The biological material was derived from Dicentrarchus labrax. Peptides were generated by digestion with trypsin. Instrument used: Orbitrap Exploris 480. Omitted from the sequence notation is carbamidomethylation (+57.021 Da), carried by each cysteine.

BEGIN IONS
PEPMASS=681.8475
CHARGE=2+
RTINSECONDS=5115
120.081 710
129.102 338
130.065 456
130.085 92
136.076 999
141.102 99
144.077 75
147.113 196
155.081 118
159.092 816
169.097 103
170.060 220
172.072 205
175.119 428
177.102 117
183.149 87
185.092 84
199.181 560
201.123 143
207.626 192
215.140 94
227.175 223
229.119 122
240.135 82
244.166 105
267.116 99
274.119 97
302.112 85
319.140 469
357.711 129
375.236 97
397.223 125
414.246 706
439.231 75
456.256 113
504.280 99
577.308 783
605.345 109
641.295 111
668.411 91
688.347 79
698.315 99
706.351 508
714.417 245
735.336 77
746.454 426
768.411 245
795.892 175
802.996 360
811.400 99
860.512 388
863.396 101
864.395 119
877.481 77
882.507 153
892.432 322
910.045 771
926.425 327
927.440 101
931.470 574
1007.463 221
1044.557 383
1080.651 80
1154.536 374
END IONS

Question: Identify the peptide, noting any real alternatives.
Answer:
1. NGFIYYMVLSR | very high

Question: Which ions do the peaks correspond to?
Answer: 120.08 (F immonium), 136.08 (Y immonium), 144.08 (a2), 172.07 (b2), 175.12 (y1), 302.11 (b3-NH3), 319.14 (b3), 375.24 (y3), 605.35 (y5), 768.41 (y6), 931.47 (y7), 1044.56 (y8)
Probable co-eluting peptide: KYSFDGLDLDWEYPAAR [z=3] - 414.25 (y4), 577.31 (y5), 641.30 (b5), 698.32 (b6), 706.35 (y6), 811.40 (b7), 892.43 (y7), 926.43 (b8), 1007.46 (y8), 1154.54 (b10)